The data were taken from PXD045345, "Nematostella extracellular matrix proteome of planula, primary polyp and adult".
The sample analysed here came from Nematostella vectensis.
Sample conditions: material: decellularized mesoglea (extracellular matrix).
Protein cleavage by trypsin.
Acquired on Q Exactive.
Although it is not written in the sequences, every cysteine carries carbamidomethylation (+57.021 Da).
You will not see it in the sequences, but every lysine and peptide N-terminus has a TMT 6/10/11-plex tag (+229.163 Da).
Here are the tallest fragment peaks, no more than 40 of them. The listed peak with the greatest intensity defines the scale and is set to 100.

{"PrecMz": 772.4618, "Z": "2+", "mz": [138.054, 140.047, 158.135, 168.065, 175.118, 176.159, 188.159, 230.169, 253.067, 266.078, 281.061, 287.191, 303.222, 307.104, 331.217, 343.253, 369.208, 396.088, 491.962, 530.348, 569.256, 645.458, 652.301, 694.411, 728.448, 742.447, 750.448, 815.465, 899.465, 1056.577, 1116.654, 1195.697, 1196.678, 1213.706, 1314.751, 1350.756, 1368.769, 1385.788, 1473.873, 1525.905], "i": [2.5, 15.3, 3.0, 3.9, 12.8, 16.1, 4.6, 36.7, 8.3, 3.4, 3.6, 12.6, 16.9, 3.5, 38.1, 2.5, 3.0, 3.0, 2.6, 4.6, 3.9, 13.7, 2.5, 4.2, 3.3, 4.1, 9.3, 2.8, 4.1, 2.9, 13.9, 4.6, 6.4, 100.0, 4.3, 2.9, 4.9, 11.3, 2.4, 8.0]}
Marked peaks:
175.118  y1
230.169  whole tag
303.222  a1
331.217  b1
569.256  int. PPTASD
645.458  y3
899.465  b7
1116.654  y8
1195.697  y9-H2O
1196.678  y9-NH3
1213.706  y9
Likeliest peptide: TPPTASDLKR (confidence 90%)
Elemental formula: C62[13C]8H120N16[15N]2O20 | Calculated mass: 1542.9135 Da | Precursor error: -2.9 ppm | Intensity explained: 62% | Organism: Nematostella vectensis | Order taken from the database: P3-D7, L8-K9